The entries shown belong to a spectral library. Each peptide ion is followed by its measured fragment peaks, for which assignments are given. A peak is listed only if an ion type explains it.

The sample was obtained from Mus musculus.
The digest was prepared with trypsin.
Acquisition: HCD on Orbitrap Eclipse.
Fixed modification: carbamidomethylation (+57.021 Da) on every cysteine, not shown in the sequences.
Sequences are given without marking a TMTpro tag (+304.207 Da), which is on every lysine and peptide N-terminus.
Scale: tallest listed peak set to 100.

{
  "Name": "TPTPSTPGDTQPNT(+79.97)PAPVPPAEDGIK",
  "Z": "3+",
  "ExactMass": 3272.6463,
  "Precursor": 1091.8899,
  "data": {"169.097": [12, "internal-PA"], "266.149": [10, "internal-PAP"], "270.108": [10, "internal-PGD"], "298.139": [9, "internal-PAE"], "305.214": [45, "tag ion"], "393.116": [15, "internal-PNT(+79.97)"], "395.191": [8, "internal-PPAE"], "406.262": [52, "b1"], "451.319": [68, "y1"], "499.214": [12, "internal-PGDTQ"], "510.219": [14, "internal-PPAED"], "561.207": [11, "internal-PNT(+79.97)PA"], "565.822": [79, "y8 2+"], "604.362": [36, "b3"], "621.425": [39, "y3"], "736.451": [11, "y4"], "788.446": [14, "b5"], "865.494": [10, "y5"], "889.494": [34, "b6"], "936.531": [12, "y6"], "1033.585": [17, "y7"], "1130.637": [100, "y8"], "1326.760": [8, "y10"], "1387.702": [20, "b11"]}
}
How sure: high

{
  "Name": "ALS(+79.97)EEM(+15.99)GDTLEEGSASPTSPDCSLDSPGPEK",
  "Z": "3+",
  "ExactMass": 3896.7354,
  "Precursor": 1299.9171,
  "data": {"213.087": [9, "internal-PD"], "305.214": [16, "tag ion"], "339.211": [8, "y3 2+"], "348.256": [6, "a1"], "373.118": [11, "internal-PDC"], "376.251": [25, "b1"], "416.248": [11, "y5 2+"], "451.320": [43, "y1"], "460.150": [8, "internal-SPDC"], "489.335": [16, "b2"], "558.357": [11, "b3-H3PO4"], "580.362": [8, "y2"], "677.415": [33, "y3"], "687.400": [13, "b4-H3PO4"], "688.260": [10, "internal-PDCSLD"], "734.436": [29, "y4"], "816.442": [19, "b5-H3PO4"], "831.489": [100, "y5"], "914.418": [7, "b5"], "918.521": [33, "y6"], "963.476": [8, "b6-H3PO4"], "1033.548": [15, "y7"], "1135.525": [11, "b8-H3PO4"], "1236.574": [6, "b9-H3PO4"], "1605.773": [6, "y12"]}
}
How sure: very high